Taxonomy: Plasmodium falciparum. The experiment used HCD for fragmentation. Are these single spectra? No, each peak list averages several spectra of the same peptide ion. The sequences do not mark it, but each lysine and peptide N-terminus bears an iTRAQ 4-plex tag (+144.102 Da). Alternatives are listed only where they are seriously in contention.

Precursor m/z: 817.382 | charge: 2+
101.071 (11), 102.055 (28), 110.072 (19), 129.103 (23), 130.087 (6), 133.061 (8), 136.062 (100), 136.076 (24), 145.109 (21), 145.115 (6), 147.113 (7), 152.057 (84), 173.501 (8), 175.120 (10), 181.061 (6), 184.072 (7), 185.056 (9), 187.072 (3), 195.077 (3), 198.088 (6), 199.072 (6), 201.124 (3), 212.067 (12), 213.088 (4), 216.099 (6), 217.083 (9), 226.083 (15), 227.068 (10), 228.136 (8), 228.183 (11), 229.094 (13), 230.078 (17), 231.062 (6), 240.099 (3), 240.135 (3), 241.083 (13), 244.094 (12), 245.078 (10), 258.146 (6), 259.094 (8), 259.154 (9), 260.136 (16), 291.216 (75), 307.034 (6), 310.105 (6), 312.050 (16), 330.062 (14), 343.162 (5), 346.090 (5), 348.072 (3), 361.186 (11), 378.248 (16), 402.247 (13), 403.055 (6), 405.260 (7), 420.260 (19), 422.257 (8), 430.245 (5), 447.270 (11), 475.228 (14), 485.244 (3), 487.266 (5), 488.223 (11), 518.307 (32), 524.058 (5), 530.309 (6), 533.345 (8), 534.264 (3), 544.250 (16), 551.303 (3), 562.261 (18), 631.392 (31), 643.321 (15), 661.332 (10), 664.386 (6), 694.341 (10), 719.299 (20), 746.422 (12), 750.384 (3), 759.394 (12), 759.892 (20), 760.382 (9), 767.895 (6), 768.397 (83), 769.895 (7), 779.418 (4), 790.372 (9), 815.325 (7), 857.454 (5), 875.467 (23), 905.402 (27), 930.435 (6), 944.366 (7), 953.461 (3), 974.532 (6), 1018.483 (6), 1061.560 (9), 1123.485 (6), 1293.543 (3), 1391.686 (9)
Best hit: DTNSVEDIAS(+79.97)SK, probability 0.95
PTMs: phosphorylation on S10 | Calculated mass: 1632.7487 Da | Intensity explained: 37% | Cleavages seen: 10 of 11 | Stretches of unproven order: A9-S10
Labelled peaks:
y1	291.216
y2	378.248
b1	260.136
b2	361.186
b3	475.228
b4	562.261
b5	661.332
b6	790.372
b7	905.402
b8	1018.483
y3-98	447.270
y4-98	518.307
y5-98	631.392
y6-98	746.422
y7-98	875.467
y8-98	974.532
y9-98	1061.560
b4-18	544.250
b5-18	643.321
a4	534.264
precursor-98(2+)	768.397
imm(E)	102.055
tag ion	145.109